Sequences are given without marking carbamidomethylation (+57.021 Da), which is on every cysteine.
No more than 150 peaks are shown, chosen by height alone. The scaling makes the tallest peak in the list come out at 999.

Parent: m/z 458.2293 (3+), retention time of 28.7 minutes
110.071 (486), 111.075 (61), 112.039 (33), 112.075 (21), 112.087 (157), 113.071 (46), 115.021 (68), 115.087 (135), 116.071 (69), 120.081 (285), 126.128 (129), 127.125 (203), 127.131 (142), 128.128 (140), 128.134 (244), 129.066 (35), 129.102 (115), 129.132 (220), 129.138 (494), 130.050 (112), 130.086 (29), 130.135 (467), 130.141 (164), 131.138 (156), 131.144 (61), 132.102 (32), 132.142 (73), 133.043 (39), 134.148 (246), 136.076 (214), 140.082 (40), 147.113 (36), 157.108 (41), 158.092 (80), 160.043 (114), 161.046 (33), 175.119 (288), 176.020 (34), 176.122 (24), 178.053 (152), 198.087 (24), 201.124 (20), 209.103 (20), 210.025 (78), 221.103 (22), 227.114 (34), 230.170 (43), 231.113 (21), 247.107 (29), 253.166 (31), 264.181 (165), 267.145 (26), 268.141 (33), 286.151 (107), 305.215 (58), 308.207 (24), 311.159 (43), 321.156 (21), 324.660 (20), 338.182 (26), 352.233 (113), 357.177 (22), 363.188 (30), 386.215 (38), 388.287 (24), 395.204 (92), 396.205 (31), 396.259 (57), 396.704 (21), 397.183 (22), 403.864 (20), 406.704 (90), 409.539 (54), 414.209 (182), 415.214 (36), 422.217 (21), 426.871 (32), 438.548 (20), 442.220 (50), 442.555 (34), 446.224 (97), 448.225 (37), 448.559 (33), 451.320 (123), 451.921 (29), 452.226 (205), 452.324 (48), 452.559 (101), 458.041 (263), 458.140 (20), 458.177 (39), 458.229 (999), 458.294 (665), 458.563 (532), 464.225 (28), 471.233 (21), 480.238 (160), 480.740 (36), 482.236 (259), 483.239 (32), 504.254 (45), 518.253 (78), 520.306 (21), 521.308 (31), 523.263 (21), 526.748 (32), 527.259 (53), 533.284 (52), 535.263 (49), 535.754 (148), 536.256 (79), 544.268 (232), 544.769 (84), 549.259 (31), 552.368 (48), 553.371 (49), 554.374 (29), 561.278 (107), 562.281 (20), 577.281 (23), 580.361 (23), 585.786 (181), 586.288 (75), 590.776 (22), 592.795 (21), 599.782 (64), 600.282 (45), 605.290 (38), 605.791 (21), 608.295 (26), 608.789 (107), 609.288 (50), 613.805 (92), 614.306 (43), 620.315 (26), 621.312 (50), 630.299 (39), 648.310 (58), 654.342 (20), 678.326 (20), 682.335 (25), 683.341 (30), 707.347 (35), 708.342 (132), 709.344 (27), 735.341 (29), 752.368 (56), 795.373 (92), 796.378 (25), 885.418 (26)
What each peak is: [(112.087, "imm R-NH3"), (120.081, "imm F"), (130.050, "b1"), (136.076, "imm Y"), (157.108, "y1-H2O"), (158.092, "y1-NH3"), (175.119, "y1"), (176.122, "y1 iso1"), (268.141, "b2-H2O"), (286.151, "b2"), (311.159, "y5-NH3^2"), (321.156, "y2-NH3"), (324.660, "b5^2"), (338.182, "y2"), (363.188, "y6^2"), (386.215, "a3"), (395.204, "y3"), (396.205, "y3 iso1"), (397.183, "b3-NH3"), (406.704, "y7^2"), (414.209, "b3"), (415.214, "y10^3"), (446.224, "b7^2"), (452.226, "prec-H2O^3"), (452.559, "prec-H2O^3 iso1"), (458.229, "prec^3"), (458.563, "prec^3 iso1"), (464.225, "y4-H2O"), (471.233, "y8-H2O^2"), (480.238, "y8^2"), (480.740, "y8^2 iso1"), (482.236, "y4"), (483.239, "y4 iso1"), (518.253, "b9^2"), (533.284, "a4"), (535.263, "y9-H2O^2"), (535.754, "y9-NH3^2"), (536.256, "y9-NH3^2 iso1"), (544.268, "y9^2"), (544.769, "y9^2 iso1"), (561.278, "b4"), (562.281, "b4 iso1"), (590.776, "b10-H2O^2"), (599.782, "b10^2"), (600.282, "b10^2 iso1"), (613.805, "y10-NH3^2"), (614.306, "y10-NH3^2 iso1"), (620.315, "a5"), (621.312, "y5-NH3"), (630.299, "b5-H2O"), (648.310, "b5"), (707.347, "a6"), (708.342, "y6-NH3"), (709.344, "y6-NH3 iso1"), (735.341, "b6"), (795.373, "y7-NH3"), (796.378, "y7-NH3 iso1")]
Ranking: {"[Acetyl]-SRQFSSRSGYR": "99%"}
Mods: acetylation on the N-terminus | Theoretical neutral mass: 1371.6644 Da | Precursor mass error: +1.2 ppm | Backbone bonds with an ion: 10 of 10 | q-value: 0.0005 | Protein match: Keratin, type II cytoskeletal 1 (KRT1, P04264) | Taxon: Homo sapiens | Order taken from the database: none

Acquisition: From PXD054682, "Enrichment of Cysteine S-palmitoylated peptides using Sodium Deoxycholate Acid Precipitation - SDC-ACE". The study covers Acyrthosiphon pisum and Mus musculus. Protease for the digest: trypsin. The peptide ions were fragmented by HCD.